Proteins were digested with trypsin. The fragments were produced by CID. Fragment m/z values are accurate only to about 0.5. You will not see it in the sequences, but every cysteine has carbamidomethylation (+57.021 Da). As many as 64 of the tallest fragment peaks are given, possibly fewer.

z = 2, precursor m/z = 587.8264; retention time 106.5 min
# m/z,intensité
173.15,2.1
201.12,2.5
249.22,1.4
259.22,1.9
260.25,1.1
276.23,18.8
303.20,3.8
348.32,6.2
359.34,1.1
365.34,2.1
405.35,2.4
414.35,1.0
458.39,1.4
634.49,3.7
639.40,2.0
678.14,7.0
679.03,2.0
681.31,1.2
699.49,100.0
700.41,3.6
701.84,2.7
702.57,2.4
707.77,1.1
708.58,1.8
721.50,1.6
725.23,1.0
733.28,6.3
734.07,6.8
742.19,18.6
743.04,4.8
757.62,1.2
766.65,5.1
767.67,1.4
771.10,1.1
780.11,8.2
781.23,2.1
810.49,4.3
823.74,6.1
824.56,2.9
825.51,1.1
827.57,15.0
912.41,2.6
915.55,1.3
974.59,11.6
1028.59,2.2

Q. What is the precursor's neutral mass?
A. 1173.638 Da, i.e. (m/z − 1.00728) × 2.

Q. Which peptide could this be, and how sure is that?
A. {"SLFQPENVLK": "high"}

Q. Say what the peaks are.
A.
y6 699.49
y7 827.57
y8 974.59
b3 348.32
y7-NH3 810.49
y6 isotope 700.41
b2 201.12
y7-H2O++ 405.35
b6 702.57
b9 1028.59
a2 173.15
b8 915.55
y3 359.34

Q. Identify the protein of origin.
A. Carbonic anhydrase (B9G79_07880, A0A1Z3N7P4, Bdellovibrio bacteriovorus), residues 137 to 146.